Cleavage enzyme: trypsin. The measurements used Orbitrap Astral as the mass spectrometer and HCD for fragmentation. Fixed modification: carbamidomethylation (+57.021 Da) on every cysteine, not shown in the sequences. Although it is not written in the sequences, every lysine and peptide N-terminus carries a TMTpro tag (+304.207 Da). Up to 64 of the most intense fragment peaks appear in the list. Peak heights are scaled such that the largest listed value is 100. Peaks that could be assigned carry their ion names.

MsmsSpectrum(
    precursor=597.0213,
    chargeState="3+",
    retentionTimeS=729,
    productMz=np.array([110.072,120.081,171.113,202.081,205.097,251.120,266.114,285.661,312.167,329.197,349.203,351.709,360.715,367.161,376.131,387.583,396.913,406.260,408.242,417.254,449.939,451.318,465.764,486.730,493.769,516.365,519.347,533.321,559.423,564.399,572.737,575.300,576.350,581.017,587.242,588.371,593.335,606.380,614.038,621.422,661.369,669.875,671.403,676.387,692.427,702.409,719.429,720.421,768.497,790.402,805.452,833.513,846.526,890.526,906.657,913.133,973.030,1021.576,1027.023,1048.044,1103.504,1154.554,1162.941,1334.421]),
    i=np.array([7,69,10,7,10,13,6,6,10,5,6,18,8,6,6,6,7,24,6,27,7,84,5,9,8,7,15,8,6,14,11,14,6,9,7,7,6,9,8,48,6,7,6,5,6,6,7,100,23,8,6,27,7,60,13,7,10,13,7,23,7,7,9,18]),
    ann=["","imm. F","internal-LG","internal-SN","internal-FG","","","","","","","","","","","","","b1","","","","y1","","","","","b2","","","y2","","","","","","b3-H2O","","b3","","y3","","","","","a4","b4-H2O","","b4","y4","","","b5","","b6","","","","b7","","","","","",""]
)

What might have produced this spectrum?
TISNLGMFGIK
Confidence in the match: secure, 99%

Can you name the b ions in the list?
b1, b2, b3, b4, b5, b6 and b7.